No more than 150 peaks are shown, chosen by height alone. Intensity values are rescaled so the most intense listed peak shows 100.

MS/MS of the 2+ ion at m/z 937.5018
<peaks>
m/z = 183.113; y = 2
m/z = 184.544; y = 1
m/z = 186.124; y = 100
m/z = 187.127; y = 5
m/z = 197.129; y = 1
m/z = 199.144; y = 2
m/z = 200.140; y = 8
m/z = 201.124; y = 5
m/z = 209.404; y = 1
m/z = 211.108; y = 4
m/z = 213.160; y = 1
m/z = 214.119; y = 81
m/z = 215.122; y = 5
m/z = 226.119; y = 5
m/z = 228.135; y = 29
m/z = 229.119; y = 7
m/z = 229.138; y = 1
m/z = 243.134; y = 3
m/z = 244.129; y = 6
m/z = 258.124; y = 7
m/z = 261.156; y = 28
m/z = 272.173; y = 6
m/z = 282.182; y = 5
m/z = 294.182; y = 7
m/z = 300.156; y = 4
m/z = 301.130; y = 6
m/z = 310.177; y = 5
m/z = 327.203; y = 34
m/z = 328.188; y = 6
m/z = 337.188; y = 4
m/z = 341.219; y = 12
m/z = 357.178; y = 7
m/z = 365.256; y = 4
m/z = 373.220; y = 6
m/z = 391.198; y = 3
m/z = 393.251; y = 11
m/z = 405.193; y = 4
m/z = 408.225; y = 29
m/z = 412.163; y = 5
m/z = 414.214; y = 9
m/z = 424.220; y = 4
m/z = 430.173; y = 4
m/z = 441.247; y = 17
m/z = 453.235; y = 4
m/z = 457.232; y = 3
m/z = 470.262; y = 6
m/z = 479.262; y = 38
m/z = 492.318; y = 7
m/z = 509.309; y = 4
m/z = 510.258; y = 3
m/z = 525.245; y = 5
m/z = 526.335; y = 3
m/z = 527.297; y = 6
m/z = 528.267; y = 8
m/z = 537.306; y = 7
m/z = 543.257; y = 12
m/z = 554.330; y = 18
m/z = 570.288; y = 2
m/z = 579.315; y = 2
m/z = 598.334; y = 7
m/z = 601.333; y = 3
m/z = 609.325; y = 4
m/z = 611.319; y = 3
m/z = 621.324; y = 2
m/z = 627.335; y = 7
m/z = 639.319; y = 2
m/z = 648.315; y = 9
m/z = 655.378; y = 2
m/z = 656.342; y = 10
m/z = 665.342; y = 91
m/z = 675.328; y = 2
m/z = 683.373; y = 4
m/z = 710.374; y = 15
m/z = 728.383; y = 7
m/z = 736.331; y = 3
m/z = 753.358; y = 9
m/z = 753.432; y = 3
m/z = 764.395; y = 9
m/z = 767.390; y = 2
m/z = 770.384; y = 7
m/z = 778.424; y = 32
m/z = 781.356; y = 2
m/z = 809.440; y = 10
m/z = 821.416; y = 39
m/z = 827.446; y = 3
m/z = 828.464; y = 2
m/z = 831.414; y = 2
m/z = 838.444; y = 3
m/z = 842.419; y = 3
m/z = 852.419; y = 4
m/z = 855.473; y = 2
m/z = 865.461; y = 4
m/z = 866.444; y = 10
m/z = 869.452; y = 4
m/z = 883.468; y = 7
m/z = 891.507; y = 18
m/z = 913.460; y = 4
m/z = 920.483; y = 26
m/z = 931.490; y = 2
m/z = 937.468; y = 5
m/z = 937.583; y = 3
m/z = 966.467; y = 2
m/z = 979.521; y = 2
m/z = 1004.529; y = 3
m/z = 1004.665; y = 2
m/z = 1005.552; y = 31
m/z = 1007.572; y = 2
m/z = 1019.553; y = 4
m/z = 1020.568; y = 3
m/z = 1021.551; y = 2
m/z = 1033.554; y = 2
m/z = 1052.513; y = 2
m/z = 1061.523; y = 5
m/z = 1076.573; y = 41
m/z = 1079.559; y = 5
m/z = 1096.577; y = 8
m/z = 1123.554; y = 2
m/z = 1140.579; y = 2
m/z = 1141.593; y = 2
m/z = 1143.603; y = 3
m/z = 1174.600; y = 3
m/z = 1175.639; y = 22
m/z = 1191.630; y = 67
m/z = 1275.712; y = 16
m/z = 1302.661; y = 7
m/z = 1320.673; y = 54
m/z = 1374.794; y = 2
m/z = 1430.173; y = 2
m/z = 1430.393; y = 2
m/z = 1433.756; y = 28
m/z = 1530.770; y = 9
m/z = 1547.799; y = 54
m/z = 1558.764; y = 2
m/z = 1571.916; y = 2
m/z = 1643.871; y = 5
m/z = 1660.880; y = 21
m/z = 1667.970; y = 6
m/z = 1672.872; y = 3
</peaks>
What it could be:
#1 NVINLEWNLIWAFNK, 99%
Calculated monoisotopic mass: 1872.9887 Da | Precursor neutral mass: 1872.989 Da
Fragment annotation:
  186.124 a2+
  187.127 a2+ iso1
  200.140 IN-CO internal
  213.160 VI internal
  214.119 b2+
  215.122 b2+ iso1
  228.135 IN internal
  229.138 IN internal iso1
  243.134 LE internal
  244.129 y2-NH3+
  258.124 WA internal
  261.156 y2+
  301.130 WN internal
  310.177 b3-NH3+
  327.203 b3+
  341.219 INL internal
  357.178 NLE internal
  391.198 y3-NH3+
  405.193 WAF internal
  408.225 y3+
  412.163 EWN-H2O internal
  414.214 WNL internal
  424.220 b4-NH3+
  430.173 EWN internal
  441.247 b4+
  470.262 INLE internal
  479.262 y4+
  526.335 a5+
  527.297 WNLI internal
  537.306 b5-NH3+
  543.257 NLEW internal
  554.330 b5+
  648.315 y5-NH3+
  655.378 a6+
  665.342 y5+
  683.373 b6+
  778.424 y6+
  852.419 b7-NH3+
  869.452 b7+
  891.507 y7+
  966.467 b8-NH3+
  1005.552 y8+
  1079.559 b9-NH3+
  1096.577 b9+
  1174.600 y9-NH3+
  1191.630 y9+
  1302.661 y10-H2O+
  1320.673 y10+
  1433.756 y11+
  1530.770 y12-NH3+
  1547.799 y12+
  1643.871 y13-NH3+
  1660.880 y13+

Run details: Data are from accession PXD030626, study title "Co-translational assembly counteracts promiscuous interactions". Sample source (organism): Saccharomyces cerevisiae. Sample conditions: material: affinity pull-down eluate. Cleavage enzyme: trypsin. Measurements were performed with Orbitrap Fusion Lumos as the instrument. Charge deconvolution was applied to those fragments whose charge was readable.